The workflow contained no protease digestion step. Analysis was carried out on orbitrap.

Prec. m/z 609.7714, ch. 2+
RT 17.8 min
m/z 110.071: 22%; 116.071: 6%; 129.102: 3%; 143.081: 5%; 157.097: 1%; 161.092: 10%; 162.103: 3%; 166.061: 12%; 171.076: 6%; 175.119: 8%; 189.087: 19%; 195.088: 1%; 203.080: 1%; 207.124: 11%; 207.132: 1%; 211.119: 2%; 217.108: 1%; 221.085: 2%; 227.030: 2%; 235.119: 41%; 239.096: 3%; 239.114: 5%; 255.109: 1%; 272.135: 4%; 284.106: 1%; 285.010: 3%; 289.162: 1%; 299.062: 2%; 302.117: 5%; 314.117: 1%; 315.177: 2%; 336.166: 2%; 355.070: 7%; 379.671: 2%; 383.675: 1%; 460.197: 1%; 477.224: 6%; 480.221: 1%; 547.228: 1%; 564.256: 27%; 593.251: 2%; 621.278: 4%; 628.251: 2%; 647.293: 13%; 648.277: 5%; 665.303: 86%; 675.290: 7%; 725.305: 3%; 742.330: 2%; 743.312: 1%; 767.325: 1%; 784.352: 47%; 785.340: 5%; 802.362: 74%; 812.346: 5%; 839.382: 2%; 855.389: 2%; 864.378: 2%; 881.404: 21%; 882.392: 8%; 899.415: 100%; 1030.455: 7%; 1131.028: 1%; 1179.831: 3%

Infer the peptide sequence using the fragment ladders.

The precursor at m/z 609.7714, charge 2+, has a neutral mass of 1217.528 Da.

y ions: C-terminus first, starting mass water plus a proton (19.018):
y1 175.119: +156.101 = R
y2 289.162: +114.043 = N
y4 477.224: +188.062 = maybe G + M, or S + T; order not shown
y5 564.256: +87.032 = S
y6 665.303: +101.047 = T
y7 802.362: +137.059 = H
y8 899.415: +97.053 = P
y9 1030.455: +131.040 = M
Last y -> MH+ (whole peptide): 188.08 = maybe G + M, or S + T; order not shown

From these steps alone: [gap 188.08]MPHTS[gap 188.062]NR.

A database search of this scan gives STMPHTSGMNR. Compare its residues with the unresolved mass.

- ST: calculated 188.080, observed 188.08
- GM: calculated 188.062, observed 188.062
Total: 1217.528 Da calculated, 1217.528 Da from the precursor.

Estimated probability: 99%
Peak assignments:
  899.415 y8
  665.303 y6
  802.362 y7
  784.352 y7-H2O
  235.119 int. PH
  564.256 y5
  110.071 immonium H
  881.404 y8-H2O
  189.087 b2
  647.293 y6-H2O
  207.124 int. PH-CO
  161.092 a2
  175.119 y1
  882.392 y8-NH3
  1030.455 y9
  171.076 b2-H2O
  477.224 y4
  239.114 int. HT
  302.117 b3-H2O
  648.277 y6-NH3
  785.340 y7-NH3
  272.135 y2-NH3
  336.166 int. PHT
  211.119 int. HT-CO
  547.228 y5-NH3
  460.197 y4-NH3
  289.162 y2
  480.221 int. PHTSG